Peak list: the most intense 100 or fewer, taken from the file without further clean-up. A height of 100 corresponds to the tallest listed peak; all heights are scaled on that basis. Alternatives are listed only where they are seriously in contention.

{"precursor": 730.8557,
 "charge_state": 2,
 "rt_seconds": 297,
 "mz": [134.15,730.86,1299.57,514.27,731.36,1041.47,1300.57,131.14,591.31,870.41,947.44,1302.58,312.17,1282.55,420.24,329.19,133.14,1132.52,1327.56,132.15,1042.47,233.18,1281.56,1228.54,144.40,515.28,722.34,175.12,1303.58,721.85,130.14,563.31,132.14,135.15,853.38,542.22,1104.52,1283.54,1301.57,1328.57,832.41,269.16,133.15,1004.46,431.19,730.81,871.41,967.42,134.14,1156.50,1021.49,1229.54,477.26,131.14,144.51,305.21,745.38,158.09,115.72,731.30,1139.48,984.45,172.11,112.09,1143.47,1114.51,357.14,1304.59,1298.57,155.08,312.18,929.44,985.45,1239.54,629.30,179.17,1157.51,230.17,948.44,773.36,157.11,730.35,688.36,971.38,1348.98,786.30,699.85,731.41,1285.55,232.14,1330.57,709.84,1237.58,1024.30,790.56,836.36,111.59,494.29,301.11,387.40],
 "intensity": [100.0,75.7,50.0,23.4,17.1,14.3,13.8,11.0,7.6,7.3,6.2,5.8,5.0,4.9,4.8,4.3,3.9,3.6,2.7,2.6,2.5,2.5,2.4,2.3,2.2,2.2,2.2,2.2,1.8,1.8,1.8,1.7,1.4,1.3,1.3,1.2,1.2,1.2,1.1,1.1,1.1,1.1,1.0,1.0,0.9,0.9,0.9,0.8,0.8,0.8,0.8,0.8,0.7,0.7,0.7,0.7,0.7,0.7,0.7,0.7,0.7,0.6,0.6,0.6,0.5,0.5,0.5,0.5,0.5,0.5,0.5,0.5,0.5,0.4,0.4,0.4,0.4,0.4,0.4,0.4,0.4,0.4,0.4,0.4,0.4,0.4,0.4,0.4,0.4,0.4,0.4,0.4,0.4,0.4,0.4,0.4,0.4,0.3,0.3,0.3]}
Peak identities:
- reporter ion, 134.15
- precursor²⁺, 730.86
- y5, 514.27
- precursor²⁺+i, 731.36
- y11, 1041.47
- reporter ion, 131.14
- b3, 591.31
- y9, 870.41
- b7, 947.44
- y3-NH3, 312.17
- b1, 420.24
- y3, 329.19
- reporter ion, 133.14
- b9, 1132.52
- reporter ion, 132.15
- y11+i, 1042.47
- y5+i, 515.28
- precursor-NH3²⁺, 722.34
- y1, 175.12
- precursor-H2O²⁺, 721.85
- reporter ion, 130.14
- a3, 563.31
- reporter ion, 132.14
- reporter ion, 135.15
- y9-NH3, 853.38
- int PGSDGQ, 542.22
- a9, 1104.52
- b6, 832.41
- reporter ion, 133.15
- b8, 1004.46
- y9+i, 871.41
- y10-NH3, 967.42
- reporter ion, 134.14
- b2, 477.26
- reporter ion, 131.14
- whole tag, 305.21
- b5, 745.38
- y1-NH3, 158.09
- y10, 984.45
- immonium R-NH3, 112.09
- b9-H2O, 1114.51
- int PGSD, 357.14
- int PG, 155.08
- b7-H2O, 929.44
- y10+i, 985.45
- y6, 629.30
- b7+i, 948.44
- y8, 773.36
- y1-H2O, 157.11
- b4, 688.36
- y2, 232.14
- int DGQ, 301.11
Leading candidate: [TMTpro]-DGNPGSDGQPGR
Reliability: 99%
Other possibilities: nothing close
Intensity explained: 75% | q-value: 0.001 | Precursor neutral mass: 1459.697 Da | Stretches of unproven order: none

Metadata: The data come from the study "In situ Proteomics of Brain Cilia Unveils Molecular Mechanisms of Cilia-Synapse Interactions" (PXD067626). Sample species: Mus musculus. The sample: extract: streptavidin-enriched biotinylated proteins; fraction: fraction 1. Digestion enzyme: trypsin. Fragmentation | HCD.